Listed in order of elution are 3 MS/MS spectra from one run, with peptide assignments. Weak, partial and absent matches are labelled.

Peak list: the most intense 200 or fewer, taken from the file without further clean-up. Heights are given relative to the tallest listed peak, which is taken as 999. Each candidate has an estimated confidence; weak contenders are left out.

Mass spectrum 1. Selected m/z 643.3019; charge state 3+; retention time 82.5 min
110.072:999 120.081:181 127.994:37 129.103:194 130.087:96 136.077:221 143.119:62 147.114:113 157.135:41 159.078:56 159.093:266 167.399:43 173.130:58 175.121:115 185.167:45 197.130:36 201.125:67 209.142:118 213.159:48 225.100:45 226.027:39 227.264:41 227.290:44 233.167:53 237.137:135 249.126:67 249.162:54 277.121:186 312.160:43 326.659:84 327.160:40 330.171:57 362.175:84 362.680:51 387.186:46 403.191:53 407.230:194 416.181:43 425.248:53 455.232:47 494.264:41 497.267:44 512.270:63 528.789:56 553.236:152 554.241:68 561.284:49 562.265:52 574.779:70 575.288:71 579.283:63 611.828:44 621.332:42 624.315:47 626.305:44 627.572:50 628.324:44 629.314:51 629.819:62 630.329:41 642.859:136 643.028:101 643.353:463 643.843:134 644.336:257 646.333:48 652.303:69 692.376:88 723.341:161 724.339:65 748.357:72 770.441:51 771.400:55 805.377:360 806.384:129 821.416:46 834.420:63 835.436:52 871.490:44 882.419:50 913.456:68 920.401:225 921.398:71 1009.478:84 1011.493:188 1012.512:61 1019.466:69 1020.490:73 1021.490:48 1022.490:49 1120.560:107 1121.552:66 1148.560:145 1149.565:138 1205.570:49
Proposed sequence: HMFHVAWVDPED[Carbamidomethyl]PYK, probability 60%; alternatively HMFHVAWVDPE[Carbamidomethyl]DPYK, probability 10%; alternatively anything else, probability 30%
Positional isomers that this scan does not fully resolve.
Matched peaks (first sequence): imm. H 110.07; imm. F 120.08; y1-H2O 129.10; y1-NH3 130.09; imm. Y 136.08; y1 147.11; imm. W 159.09; int(HV-CO) 209.14; int(HV) 237.14; b4^2 277.12; b5^2 326.66; b5^2+i 327.16; b6^2 362.18; b6^2+i 362.68; y6^2 403.19; y3 407.23; b3 416.18; b4 553.24; b4+i 554.24; b9^2 562.27; y4 579.28; b5 652.30; b6 723.34; b6+i 724.34; y12-NH3^2 748.36; y6 805.38; y6+i 806.38; y7 920.40; y7+i 921.40; y8 1019.47; y9 1205.57

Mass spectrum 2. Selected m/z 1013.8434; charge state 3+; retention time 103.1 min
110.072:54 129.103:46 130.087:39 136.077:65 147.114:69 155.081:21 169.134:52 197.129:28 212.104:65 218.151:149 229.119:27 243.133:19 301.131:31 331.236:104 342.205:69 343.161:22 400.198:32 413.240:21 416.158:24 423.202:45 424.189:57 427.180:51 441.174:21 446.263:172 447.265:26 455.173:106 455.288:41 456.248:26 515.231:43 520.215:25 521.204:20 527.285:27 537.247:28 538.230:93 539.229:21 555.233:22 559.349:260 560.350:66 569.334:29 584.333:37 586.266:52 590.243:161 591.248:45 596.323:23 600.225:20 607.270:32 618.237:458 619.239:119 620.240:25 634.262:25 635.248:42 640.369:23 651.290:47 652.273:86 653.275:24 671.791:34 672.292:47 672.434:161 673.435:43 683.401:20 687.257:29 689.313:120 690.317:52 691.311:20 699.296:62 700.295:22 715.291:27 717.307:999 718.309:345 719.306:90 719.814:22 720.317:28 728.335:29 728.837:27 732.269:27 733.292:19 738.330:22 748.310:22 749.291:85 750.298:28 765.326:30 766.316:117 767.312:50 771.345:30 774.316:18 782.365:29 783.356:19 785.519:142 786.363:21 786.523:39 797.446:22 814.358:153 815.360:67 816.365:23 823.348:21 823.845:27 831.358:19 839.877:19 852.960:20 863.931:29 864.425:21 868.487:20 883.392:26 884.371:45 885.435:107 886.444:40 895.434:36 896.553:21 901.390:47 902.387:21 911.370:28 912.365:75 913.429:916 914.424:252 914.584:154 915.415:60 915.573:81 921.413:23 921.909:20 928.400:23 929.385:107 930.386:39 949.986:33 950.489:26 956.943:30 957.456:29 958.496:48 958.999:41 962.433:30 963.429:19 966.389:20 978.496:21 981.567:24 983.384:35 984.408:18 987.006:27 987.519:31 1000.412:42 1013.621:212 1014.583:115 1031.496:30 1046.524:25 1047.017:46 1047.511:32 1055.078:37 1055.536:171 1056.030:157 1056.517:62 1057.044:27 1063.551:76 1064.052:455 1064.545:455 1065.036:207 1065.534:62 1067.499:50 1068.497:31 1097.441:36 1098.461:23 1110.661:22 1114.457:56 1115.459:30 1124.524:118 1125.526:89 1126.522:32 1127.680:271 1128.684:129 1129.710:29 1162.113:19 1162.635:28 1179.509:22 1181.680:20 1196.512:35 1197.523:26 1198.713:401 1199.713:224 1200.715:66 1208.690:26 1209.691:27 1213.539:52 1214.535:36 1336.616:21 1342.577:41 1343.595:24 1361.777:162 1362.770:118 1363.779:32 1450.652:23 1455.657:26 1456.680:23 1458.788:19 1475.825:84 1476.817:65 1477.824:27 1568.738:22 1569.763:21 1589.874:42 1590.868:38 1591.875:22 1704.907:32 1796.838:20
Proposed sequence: MADHYVPVPGGPNN[Deamidated]NNYANVELILDIAK, probability 50%; alternatively MADHYVPVPGGPN[Deamidated]NNNYANVELILDIAK, probability 25%; alternatively MADHYVPVPGGPNNN[Deamidated]NYANVELILDIAK, probability 15%
Positional isomers that this scan does not fully resolve.
Matched peaks (first sequence): imm. H 110.07; y1-H2O 129.10; y1-NH3 130.09; imm. Y 136.08; y1 147.11; int(PG) 155.08; int(VP-CO) 169.13; int(VP) 197.13; int(PN) 212.10; y2 218.15; int(VE) 229.12; int(EL) 243.13; int(HY) 301.13; y3 331.24; int(VEL) 342.21; int(NVE) 343.16; int(HYV) 400.20; int(LDIA) 413.24; int(DHY) 416.16; int(PGGPN) 423.20; a4 427.18; int(PNN[Deamidated]N) 441.17; y4 446.26; y4+i 447.27; b4 455.17; int(VELI) 455.29; int(NVEL) 456.25; int(DHYV) 515.23; int(PGGPNN[Deamidated]) 538.23; int(PGGPNN[Deamidated])+i 539.23; y5 559.35; y5+i 560.35; a5 590.24; a5+i 591.25; b5-H2O 600.23; b5 618.24; b5+i 619.24; b5+2i 620.24; y6 672.43; y6+i 673.44; a6 689.31; a6+i 690.32; b6-H2O 699.30; b6-H2O+i 700.30; b6 717.31; b6+i 718.31; b6+2i 719.31; y7 785.52; a7 786.36; y7+i 786.52; b7 814.36; b7+i 815.36; b7+2i 816.37; b16-NH3^2 831.36; b16^2 839.88; y15^2 852.96; a8 885.44; a8+i 886.44; y8-H2O 896.55; b8 913.43; b8+i 914.42; b17^2 921.41; b17^2+i 921.91; y17-NH3^2 949.99; y17-NH3^2+i 950.49; y17^2 958.50; y17^2+i 959.00; y18-NH3^2 978.50; y18^2 987.01; y20-NH3^2 1055.54; y20-NH3^2+i 1056.03; y20^2 1064.05; y20^2+i 1064.55; b10 1067.50; b10+i 1068.50; y10-NH3 1110.66; b11 1124.52; b11+i 1125.53; b11+2i 1126.52; y10 1127.68; y10+i 1128.68; y22^2 1162.11; y11-NH3 1181.68; y11 1198.71; y11+i 1199.71; y11+2i 1200.72; y12 1361.78; y12+i 1362.77; y12+2i 1363.78; b14 1450.65; y13-NH3 1458.79; y13 1475.83; y13+i 1476.82; y13+2i 1477.82; y14 1589.87; y14+i 1590.87; y14+2i 1591.88; y15 1704.91

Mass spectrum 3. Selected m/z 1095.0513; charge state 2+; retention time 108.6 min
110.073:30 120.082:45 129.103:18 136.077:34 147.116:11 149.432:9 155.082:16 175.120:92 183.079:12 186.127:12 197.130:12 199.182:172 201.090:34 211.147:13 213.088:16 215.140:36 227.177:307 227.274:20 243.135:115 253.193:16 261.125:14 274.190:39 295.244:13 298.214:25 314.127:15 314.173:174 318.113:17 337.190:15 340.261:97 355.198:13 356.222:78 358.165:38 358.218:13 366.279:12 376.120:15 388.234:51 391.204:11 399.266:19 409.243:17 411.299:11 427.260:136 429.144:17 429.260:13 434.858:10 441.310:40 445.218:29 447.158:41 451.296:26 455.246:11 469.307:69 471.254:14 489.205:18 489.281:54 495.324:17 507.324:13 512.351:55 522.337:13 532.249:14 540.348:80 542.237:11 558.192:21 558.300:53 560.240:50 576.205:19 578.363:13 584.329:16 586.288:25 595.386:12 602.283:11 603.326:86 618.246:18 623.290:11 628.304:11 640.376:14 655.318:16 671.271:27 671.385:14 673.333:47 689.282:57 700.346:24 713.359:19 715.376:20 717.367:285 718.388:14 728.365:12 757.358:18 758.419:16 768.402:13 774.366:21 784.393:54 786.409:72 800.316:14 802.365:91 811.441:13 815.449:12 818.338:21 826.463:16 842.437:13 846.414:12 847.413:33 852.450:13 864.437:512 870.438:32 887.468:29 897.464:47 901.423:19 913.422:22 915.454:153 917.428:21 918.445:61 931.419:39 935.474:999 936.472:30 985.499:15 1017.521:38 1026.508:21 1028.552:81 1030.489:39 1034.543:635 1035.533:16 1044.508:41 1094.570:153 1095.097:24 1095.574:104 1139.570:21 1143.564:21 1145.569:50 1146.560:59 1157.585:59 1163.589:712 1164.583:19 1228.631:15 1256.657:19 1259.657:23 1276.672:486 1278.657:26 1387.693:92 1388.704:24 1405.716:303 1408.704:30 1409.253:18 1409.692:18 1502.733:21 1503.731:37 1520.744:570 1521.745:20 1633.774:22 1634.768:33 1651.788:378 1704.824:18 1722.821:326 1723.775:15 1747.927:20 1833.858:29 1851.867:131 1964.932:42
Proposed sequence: LLLEAM[Oxidation]D[Dehydrated]ELEVAFNNTNVR, probability 60%; alternatively LLLE[Dehydrated]AM[Oxidation]DELEVAFNNTNVR, probability 15%; alternatively anything else, probability 25%
Positional isomers that this scan does not fully resolve.
Matched peaks (first sequence): imm. F 120.08; y1 175.12; int(EA-H2O) 183.08; a2 199.18; int(EA) 201.09; int(LE-CO) 215.14; b2 227.18; int(LE) 243.14; y2 274.19; int(LEA) 314.17; b3 340.26; int(LLE) 356.22; y3 388.23; int(LLEA) 427.26; a4 441.31; b4-H2O 451.30; b4 469.31; y4 489.28; a5 512.35; b5-H2O 522.34; b5 540.35; y5 603.33; y6-NH3 700.35; y6 717.37; b7 784.39; y7-NH3 847.41; y7 864.44; y8-NH3 918.45; y8 935.47; y8+i 936.47; y9-NH3 1017.52; y9 1034.54; y10-H2O 1145.57; y10-NH3 1146.56; y10 1163.59; y10+i 1164.58; y11-NH3 1259.66; y11 1276.67; y12-H2O 1387.69; y12-H2O+i 1388.70; y12 1405.72; y13 1502.73; y13+i 1503.73

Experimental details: organism=Homo sapiens. Conditions of this sample: material: RNA pull-down eluate; treatment: bait: biotinylated sense HILPS RNA. Protein cleavage by trypsin. Spectra were acquired by HCD fragmentation; the instrument was Q Exactive.